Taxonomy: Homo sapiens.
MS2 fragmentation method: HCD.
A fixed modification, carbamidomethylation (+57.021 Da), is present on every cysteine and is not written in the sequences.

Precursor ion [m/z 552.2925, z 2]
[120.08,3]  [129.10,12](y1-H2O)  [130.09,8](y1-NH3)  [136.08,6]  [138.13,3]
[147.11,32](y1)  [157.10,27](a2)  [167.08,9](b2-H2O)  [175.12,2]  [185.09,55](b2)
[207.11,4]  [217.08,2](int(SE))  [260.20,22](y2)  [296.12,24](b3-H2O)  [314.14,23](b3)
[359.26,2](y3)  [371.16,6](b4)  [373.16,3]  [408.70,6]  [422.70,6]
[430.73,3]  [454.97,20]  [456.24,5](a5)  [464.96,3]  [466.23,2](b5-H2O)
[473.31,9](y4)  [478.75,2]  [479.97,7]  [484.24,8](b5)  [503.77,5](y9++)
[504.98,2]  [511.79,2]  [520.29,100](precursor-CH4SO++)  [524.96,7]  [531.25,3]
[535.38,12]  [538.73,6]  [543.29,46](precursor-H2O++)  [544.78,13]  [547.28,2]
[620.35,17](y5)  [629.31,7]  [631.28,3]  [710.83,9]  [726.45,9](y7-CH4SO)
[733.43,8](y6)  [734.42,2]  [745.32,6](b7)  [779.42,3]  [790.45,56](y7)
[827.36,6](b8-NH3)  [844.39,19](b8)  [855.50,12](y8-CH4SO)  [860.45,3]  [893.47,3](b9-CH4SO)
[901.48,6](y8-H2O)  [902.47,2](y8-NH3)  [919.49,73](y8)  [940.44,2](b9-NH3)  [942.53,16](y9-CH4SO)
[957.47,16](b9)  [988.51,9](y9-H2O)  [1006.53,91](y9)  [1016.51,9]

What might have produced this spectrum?
PSEGLM[Oxidation]NVLK
Probability: 99%

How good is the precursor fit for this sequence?
With a calculated m/z of 552.2919, the error comes to +1.1 ppm.

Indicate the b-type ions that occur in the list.
b2, b3, b4, b5, b7, b8 and b9.